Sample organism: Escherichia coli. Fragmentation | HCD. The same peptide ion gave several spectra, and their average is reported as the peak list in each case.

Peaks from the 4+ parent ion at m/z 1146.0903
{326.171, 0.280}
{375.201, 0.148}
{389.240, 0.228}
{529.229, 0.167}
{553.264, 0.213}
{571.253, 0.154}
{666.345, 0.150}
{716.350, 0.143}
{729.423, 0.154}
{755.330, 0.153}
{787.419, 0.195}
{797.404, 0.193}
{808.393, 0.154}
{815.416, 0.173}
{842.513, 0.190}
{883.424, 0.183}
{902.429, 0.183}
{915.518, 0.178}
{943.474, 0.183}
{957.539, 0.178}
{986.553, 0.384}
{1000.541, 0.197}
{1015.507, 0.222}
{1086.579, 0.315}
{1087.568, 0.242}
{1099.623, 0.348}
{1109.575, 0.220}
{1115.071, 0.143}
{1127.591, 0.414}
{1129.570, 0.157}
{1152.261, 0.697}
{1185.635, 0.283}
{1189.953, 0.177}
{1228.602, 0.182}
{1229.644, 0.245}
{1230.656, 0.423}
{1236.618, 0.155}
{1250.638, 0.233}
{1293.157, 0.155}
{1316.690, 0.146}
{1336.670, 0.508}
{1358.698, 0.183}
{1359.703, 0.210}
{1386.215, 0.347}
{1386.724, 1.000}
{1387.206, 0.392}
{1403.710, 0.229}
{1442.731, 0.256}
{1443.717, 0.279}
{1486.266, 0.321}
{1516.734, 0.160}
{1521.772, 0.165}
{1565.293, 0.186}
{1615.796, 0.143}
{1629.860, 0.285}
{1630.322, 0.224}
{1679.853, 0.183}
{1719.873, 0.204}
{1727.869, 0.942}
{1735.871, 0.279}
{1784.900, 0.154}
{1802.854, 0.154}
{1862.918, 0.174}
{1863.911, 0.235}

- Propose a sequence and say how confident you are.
  LLTGTDDVQAIPVESASIVSLQDEKHVGFQSMVEDILQIAER
Confidence in the match: 99%

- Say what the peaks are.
  1386.724 → y12-NH3
1727.869 → y31^2
1152.261 → y31^3
1336.670 → y23^2
1127.591 → b11
1386.215 → y24^2
1486.266 → y26^2
1086.579 → y9
1185.635 → y10
326.171 → internal PVE
1735.871 → y15
1443.717 → b28-NH3^2
1442.731 → y25^2
1087.568 → y9 13C
1403.710 → y12
1109.575 → b11-H2O
787.419 → a8
797.404 → b8-H2O
842.513 → y7
1565.293 → y28^2
1679.853 → b17-H2O
943.474 → b9
957.539 → y8
1189.953 → y32^3
815.416 → b8
1521.772 → y27^2
1236.618 → y21^2
1293.157 → y22^2
729.423 → y6
375.201 → y3
1316.690 → y11
716.350 → b7
1115.071 → y19^2

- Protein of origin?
  Galactarate dehydratase (L-threo-forming) (garD, P39829), residues 223 to 264.

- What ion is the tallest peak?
  m/z 1386.724 is due to y12-NH3, that is, the last 12 residues (SMVEDILQIAER), charge 1+ after loss of ammonia.